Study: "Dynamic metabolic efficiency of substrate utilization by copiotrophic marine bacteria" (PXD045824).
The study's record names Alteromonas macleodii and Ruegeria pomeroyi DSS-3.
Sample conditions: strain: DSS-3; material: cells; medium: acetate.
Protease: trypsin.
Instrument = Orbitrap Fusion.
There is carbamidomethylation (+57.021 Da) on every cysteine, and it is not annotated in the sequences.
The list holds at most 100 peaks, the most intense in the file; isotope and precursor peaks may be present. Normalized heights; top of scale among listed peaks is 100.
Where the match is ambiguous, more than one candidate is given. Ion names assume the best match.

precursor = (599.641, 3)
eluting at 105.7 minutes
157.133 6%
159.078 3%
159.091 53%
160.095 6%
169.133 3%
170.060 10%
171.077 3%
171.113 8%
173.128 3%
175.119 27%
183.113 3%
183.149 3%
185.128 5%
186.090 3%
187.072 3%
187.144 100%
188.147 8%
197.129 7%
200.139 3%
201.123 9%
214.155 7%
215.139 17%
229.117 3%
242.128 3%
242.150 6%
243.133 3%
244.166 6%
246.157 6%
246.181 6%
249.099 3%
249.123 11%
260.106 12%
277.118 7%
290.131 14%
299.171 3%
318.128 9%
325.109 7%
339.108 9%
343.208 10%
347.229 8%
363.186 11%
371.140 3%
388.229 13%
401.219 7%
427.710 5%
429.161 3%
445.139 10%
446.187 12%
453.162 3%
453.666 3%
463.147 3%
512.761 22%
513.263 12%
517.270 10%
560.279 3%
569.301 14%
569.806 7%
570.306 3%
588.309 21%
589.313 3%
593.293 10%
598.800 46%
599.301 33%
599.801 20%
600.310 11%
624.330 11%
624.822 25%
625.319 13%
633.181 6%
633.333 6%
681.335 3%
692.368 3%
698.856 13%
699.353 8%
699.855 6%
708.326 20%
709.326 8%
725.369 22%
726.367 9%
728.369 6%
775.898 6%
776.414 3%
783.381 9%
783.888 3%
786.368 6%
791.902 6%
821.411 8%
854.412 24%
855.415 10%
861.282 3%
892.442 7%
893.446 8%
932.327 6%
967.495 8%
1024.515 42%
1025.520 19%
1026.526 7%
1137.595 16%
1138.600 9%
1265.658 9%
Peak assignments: 187.144: a2+ | 159.091: immonium W | 1024.515: y10+ | 175.119: y1+ | 624.822: y12-NH3++ | 854.412: y8+ | 512.761: y10++ | 725.369: y7+ | 588.309: y6+ | 1025.520: y10+ iso1 | 215.139: b2+ | 1137.595: y11+ | 569.301: y11++ | 290.131: int(WM-CO) | 698.856: y13++ | 388.229: y4+ | 625.319: y12-NH3++ iso1 | 260.106: int(MQ) | 446.187: int(WMQ) | 513.263: y10++ iso1 | 624.330: y12-H2O++ | 363.186: y7++ | 855.415: y8+ iso1 | 517.270: y5+ | 726.367: y7+ iso1 | 783.381: y14-NH3++ | 1265.658: y12+ | 318.128: int(WM) | 1138.600: y11+ iso1 | 188.147: a2+ iso1 | 171.113: int(IG) | 699.353: y13++ iso1 | 967.495: y9+ | 197.129: b2-H2O+ | 214.155: int(QI-CO) | 569.806: y11++ iso1 | 1026.526: y10+ iso2 | 401.219: b3+ | 791.902: y14++ | 633.333: y12++ | 160.095: immonium W iso1 | 699.855: y13++ iso2 | 242.150: int(QI) | 246.157: y2+ | 427.710: y8++ | 243.133: int(IE) | 783.888: y14-NH3++ iso1 | 570.306: y11++ iso2 | 299.171: int(QIG) | 589.313: y6+ iso1
Assignment: TIWMQIGIEHAEAAAR
Assignment confidence: very strong
Elemental formula: C79H125N23O23S | Calculated monoisotopic mass: 1795.9039 Da | Cleavages seen: 13 of 15 | From protein: CoA-binding domain protein (SPO1153, Q5LUA2) | Protein positions: 104-119 | Protein's organism: Ruegeria pomeroyi | Measured neutral mass: 1795.901 Da